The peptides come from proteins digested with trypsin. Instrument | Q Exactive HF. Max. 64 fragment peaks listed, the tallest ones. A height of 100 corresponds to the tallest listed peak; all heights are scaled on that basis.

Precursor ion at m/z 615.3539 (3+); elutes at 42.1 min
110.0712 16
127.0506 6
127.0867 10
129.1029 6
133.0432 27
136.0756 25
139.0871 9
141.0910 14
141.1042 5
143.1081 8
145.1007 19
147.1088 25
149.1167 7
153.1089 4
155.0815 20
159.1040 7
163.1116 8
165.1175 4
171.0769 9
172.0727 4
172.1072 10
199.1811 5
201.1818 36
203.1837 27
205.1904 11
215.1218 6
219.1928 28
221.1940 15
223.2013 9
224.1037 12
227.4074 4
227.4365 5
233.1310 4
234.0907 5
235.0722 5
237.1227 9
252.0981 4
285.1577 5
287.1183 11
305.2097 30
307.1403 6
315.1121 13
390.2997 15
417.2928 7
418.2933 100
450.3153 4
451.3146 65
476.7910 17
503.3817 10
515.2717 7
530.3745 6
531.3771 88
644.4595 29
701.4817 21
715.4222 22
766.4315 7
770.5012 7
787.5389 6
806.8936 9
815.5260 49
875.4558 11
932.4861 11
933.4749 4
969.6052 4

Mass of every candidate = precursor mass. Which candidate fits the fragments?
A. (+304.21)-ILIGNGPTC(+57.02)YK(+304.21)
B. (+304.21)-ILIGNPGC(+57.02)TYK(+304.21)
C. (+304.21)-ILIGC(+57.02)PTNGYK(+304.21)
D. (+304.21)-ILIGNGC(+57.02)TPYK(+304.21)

Option B. b and y ions matched to peaks: 9 for A, 11 for B, 5 for C and 7 for D.

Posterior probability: 0.99
Marked peaks:
451.3146	y1
715.4222	y3
875.4558	y4
932.4861	y5
515.2717	y6 2+
418.2933	b1
531.3771	b2
644.4595	b3
701.4817	b4
815.5260	b5
969.6052	b7
390.2997	a1
503.3817	a2
127.0867	int PG-CO
155.0815	int PG
315.1121	int PGC(+57.02)
133.0432	immonium C(cam)
136.0756	immonium Y
305.2097	intact tag